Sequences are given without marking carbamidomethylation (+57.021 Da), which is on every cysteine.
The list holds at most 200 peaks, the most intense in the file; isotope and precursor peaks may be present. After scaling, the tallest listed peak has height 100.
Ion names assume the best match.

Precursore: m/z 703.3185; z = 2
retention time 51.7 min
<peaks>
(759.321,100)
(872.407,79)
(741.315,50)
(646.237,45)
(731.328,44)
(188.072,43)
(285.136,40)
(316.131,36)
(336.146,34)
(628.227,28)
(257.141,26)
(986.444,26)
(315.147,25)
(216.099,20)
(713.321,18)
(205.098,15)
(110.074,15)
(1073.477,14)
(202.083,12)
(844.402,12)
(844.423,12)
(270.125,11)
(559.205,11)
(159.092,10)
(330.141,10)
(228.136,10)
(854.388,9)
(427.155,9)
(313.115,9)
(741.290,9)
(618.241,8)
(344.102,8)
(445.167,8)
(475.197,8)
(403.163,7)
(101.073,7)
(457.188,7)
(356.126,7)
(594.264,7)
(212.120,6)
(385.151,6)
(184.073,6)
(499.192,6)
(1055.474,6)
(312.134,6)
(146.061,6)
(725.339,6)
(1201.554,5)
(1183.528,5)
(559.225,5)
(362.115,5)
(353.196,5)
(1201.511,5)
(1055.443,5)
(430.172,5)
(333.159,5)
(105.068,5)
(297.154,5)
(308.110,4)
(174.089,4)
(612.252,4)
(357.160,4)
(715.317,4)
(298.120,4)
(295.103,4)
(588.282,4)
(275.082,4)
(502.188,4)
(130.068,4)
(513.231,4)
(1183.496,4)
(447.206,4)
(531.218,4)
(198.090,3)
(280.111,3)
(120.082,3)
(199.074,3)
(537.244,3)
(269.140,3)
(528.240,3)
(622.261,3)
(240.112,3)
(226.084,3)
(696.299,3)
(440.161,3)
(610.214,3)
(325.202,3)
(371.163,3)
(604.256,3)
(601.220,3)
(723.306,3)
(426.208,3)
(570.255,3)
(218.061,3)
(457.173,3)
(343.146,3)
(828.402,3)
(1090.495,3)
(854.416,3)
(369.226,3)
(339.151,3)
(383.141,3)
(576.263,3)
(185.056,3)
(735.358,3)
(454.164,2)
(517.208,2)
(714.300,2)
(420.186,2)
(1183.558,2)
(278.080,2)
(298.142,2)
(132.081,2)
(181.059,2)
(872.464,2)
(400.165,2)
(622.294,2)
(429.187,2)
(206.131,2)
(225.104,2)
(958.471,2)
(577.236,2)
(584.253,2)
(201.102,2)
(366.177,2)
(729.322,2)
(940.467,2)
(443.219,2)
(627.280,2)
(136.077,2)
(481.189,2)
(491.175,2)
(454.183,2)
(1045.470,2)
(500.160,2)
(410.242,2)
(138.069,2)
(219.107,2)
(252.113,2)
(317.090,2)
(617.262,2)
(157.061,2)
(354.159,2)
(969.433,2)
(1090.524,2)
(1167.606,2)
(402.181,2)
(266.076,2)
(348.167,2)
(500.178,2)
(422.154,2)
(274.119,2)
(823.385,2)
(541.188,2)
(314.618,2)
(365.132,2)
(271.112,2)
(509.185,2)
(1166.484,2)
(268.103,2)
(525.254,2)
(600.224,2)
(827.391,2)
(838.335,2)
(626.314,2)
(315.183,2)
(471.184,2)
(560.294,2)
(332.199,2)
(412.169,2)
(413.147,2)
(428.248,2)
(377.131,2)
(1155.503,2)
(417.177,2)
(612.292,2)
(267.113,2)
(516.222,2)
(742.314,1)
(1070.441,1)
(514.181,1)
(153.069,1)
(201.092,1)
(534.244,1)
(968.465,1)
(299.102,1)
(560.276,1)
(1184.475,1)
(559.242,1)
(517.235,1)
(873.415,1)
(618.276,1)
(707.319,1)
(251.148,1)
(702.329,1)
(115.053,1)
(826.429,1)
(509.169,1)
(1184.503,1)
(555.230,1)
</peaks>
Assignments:
m/z 1073.477: y10
m/z 537.244: y10++
m/z 1201.554: y11
m/z 205.098: b2
m/z 333.159: b3
m/z 828.402: b8
m/z 559.242: b10++
m/z 1055.474: y10-H2O
m/z 528.240: y10-H2O++
m/z 1183.528: y11-H2O
m/z 315.147: b3-H2O
m/z 316.131: b3-NH3
m/z 101.073: immonium Q
m/z 110.074: immonium H
m/z 120.082: immonium F
Match: GFQAVHSTECGGR [likely, 75%]

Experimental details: Sample: Mus musculus. Recorded for this sample: material: testis; genotype: PRSS37-EGFP knock-in heterozygous; extract: anti-GFP immunoprecipitation. Peptides were produced with trypsin as the protease. Note that the instrument was TripleTOF 5600.